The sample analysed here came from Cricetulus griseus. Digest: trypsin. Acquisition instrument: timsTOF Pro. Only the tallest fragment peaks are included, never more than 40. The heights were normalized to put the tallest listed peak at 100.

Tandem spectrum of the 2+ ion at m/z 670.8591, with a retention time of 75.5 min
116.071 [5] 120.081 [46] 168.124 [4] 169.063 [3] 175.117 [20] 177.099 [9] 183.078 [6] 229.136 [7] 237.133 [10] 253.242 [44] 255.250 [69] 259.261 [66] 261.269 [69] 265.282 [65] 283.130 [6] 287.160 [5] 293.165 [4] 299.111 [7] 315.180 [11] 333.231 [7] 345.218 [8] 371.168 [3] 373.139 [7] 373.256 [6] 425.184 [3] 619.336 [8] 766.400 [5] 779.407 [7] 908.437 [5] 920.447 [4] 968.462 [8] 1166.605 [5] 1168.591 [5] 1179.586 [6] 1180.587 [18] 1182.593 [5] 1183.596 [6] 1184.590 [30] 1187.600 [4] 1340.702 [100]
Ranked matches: {"(+304.21)-QEGFSDVVR": 0.99}
Molecular formula: C52[13C]7H94N14[15N]2O19
Theoretical neutral mass: 1339.7057 Da
Error: -1.5 ppm
Bonds covered: 6 of 8
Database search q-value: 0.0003
Protein's organism: Cricetulus griseus
Order not shown by the fragments: S5-D6
Peak identities:
120.081	immonium F
175.117	y1
373.256	y3
619.336	b3
766.400	b4
779.407	y7
908.437	y8
968.462	b6
1166.605	b8
1340.702	precursor